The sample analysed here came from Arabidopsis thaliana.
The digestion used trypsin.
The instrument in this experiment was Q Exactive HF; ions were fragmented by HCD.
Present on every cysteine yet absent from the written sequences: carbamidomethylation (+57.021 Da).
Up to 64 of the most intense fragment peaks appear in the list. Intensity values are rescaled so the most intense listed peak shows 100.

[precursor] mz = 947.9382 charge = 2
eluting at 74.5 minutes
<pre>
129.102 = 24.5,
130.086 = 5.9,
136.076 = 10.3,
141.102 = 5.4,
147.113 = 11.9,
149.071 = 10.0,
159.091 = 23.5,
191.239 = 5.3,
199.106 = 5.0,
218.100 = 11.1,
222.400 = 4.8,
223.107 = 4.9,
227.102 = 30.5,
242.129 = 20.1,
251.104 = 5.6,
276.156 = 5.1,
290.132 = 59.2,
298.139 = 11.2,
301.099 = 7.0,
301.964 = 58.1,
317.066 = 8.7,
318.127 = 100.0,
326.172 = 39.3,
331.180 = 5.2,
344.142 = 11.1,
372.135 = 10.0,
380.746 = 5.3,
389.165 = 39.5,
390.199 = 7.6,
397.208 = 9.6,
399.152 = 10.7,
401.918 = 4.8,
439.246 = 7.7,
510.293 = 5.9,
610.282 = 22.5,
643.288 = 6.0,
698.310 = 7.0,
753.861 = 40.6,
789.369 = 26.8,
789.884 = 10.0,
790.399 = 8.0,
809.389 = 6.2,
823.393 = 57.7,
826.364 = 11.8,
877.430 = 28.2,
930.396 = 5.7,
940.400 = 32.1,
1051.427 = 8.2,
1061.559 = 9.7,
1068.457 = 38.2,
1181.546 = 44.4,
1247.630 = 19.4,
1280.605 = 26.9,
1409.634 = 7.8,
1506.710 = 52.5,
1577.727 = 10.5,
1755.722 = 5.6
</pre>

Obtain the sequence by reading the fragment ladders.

Precursor neutral mass is 1893.862 Da (m/z 947.9382, charge state 2+).

The y series is read from the C-terminus and starts from water plus a proton (19.018):
y1 147.113: +128.095 = K
y2 276.156: +129.043 = E
y3 390.199: +114.043 = N
y5 610.282: +220.083 = a gap that may be G + Y (this step gives no order)
y7 826.364: +216.082 = a gap that may be D + T, or E + S (this step gives no order)
y8 940.400: +114.036 = N
y9 1068.457: +128.057 = Q
y10 1181.546: +113.089 = L/I
y11 1280.605: +99.059 = V
y12 1409.634: +129.029 = E
y14 1577.727: +168.093 = a gap that may be A + P (this step gives no order)
Delta mass, final y ion to intact peptide (MH+): 317.14 = a gap (residues unknown)

b ions read from the N-terminal end; the starting point is a proton (1.007):
b2 318.127: +317.120 = a gap that may be M + W (this step gives no order)
b3 389.165: +71.038 = A

b 389.165 plus y 1409.634 differs from the neutral mass plus two protons by 97.08 = P

So far the sequence reads [317.120]APEVLQN[216.082][220.083]NEK, with masses in place of the unread parts. Mass does not tell L from I, so L stands for either.

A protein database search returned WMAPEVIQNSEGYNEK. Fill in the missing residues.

WM accounts for the 317.120 gap (calc. 317.120).
SE accounts for the 216.082 gap (calc. 216.075).
GY accounts for the 220.083 gap (calc. 220.085).
The peptide's calculated mass is 1893.857 Da.

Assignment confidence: 99%
Fragment ions:
147.11	y1
276.16	y2
390.20	y3
610.28	y5
826.36	y7
940.40	y8
1068.46	y9
1181.55	y10
1280.61	y11
1409.63	y12
1506.71	y13
753.86	y13 2+
1577.73	y14
789.37	y14 2+
318.13	b2
389.17	b3
129.10	y1-H2O
130.09	y1-NH3
1051.43	y9-NH3
809.39	b7-H2O
290.13	a2
199.11	internal PE-CO
227.10	internal PE
298.14	internal APE
326.17	internal PEV
397.21	internal APEV
136.08	imm. Y
159.09	imm. W